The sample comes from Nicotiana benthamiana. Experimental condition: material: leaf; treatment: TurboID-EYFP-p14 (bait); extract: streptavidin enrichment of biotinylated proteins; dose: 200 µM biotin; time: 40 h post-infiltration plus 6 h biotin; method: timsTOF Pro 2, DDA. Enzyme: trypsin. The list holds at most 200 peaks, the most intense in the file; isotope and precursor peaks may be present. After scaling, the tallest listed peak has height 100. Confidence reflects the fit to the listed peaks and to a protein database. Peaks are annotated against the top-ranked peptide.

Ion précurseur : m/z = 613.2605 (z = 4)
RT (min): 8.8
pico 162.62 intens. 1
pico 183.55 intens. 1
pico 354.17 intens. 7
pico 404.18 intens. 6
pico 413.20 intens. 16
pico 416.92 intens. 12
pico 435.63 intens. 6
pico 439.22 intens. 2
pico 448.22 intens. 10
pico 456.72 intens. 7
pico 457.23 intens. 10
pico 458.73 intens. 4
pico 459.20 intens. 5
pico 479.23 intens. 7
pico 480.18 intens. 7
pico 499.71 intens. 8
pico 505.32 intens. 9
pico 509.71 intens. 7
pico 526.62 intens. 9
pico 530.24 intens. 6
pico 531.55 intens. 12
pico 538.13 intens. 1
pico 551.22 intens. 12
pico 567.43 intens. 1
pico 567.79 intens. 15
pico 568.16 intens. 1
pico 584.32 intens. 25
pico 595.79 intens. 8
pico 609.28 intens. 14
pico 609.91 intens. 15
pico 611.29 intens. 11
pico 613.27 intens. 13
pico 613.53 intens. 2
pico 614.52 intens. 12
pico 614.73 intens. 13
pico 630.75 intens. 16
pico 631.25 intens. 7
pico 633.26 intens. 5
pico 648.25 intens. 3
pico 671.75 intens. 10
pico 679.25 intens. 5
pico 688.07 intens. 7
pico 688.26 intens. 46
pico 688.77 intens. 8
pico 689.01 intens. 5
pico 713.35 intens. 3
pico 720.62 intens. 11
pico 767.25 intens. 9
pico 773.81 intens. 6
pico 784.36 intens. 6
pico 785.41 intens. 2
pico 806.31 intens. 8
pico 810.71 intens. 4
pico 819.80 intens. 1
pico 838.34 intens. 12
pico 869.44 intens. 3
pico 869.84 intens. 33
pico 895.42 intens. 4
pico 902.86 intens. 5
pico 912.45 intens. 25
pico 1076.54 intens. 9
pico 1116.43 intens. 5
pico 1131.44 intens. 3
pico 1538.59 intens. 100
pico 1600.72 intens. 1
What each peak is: y10 = 1131.44; y11 2+ = 630.75; y12 2+ = 688.26; y13 = 1538.59; y15 2+ = 869.84; b5 = 584.32; b8 = 912.45; b8 2+ = 456.72; b10 2+ = 595.79; y9-H2O 2+ = 499.71; y12-H2O 2+ = 679.25; b8-NH3 = 895.42; b8-NH3 2+ = 448.22; b13-NH3 2+ = 773.81; y11 2+ isotope = 631.25; y12 2+ isotope = 688.77
Interpretation: KQQQAQEAYDEDEDM[+15.9949]HGGAQR (90%)
Mods: oxidation on M15 | Error: -2.9 ppm | Backbone bonds with an ion: 6 of 20 | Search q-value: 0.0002 | Neutral mass: 2449.013 Da